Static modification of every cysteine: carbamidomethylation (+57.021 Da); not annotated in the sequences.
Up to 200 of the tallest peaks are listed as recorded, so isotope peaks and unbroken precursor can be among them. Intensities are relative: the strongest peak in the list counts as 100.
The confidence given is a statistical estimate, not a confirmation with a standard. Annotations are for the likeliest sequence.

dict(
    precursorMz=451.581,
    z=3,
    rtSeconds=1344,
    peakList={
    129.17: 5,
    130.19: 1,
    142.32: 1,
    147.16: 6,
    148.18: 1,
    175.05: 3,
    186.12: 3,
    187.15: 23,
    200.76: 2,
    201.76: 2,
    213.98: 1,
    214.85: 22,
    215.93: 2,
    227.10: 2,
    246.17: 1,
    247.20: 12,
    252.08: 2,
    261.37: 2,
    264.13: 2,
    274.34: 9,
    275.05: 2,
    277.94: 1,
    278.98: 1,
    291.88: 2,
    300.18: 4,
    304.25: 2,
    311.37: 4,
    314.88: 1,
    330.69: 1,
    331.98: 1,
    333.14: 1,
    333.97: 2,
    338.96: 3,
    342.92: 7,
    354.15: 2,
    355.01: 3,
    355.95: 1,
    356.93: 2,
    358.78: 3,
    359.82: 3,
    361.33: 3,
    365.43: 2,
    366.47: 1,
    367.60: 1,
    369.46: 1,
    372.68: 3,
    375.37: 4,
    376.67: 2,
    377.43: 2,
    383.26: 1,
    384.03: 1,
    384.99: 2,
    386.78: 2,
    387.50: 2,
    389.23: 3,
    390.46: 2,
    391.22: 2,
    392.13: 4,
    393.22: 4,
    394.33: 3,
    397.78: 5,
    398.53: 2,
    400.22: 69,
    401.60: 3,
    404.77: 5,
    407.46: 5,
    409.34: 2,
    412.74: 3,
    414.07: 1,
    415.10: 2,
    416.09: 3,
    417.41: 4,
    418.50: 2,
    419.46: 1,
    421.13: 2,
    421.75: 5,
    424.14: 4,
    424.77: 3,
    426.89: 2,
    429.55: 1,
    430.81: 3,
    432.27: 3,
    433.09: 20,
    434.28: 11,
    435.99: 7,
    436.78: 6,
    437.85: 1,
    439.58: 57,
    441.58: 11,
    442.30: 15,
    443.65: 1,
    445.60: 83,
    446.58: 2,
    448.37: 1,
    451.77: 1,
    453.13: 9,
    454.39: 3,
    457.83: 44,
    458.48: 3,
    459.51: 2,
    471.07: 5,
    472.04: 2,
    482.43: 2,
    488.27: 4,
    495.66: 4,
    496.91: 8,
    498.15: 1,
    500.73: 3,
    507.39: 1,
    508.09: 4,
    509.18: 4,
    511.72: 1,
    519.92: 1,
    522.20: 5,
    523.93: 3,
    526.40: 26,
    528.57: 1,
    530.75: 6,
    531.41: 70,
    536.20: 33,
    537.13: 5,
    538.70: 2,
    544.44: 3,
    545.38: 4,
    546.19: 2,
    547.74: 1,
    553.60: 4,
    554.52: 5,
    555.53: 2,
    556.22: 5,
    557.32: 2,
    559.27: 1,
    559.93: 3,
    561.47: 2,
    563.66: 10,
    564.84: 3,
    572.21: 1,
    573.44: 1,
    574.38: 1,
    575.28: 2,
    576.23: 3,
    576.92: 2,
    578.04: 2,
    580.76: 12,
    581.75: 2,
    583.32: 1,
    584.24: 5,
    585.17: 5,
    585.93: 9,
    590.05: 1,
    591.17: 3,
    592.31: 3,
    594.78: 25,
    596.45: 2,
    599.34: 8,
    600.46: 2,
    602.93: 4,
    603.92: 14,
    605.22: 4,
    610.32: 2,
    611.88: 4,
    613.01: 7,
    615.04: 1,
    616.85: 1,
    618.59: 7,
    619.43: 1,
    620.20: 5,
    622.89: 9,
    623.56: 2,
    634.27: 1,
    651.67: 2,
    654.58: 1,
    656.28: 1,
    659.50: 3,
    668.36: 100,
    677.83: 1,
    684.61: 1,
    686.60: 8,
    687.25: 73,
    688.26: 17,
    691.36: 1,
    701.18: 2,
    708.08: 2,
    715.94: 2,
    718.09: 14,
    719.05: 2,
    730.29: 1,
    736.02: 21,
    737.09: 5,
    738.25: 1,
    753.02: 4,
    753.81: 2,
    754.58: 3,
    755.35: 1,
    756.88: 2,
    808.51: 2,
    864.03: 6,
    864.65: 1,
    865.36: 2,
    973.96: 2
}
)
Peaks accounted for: 147.16 -> y1 +K | 599.34 -> y5 | 400.22 -> y7(2+) +SI | 457.83 -> y8(2+) +D | 531.41 -> y9(2+) +F | 441.58 -> b7(2+) | 536.20 -> b4-H2O | 594.78 -> b10-H2O(2+) | 433.09 -> b7-H2O(2+) or b7-NH3(2+) | 603.92 -> b10(2+) or y10-H2O(2+) | 445.60 -> precursor-H2O(3+) | 537.13 -> b4-H2O iso1 | 600.46 -> y5 iso1
Possible identities:
#1 QYFDSIKQPVK (0.99)
Theoretical neutral mass: 1351.7136 Da
Matched intensity: 30%
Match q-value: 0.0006
Measured neutral mass: 1351.721 Da
Residues whose order the peaks leave open: Q1-Y2, S5-I6, Q8-V10

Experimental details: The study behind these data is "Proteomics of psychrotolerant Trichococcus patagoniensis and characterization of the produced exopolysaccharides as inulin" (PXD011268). The sample material stems from Trichococcus patagoniensis. Sample details: strain: DSM 18806T; material: cells; treatment: growth at 30 °C; extract: French press lysate, in-gel tryptic digest; fraction: gel slice c. Digested with trypsin. The mass spectrometer used was LTQ Orbitrap, with CID as the fragmentation method. Fragment m/z values are accurate only to about 0.5.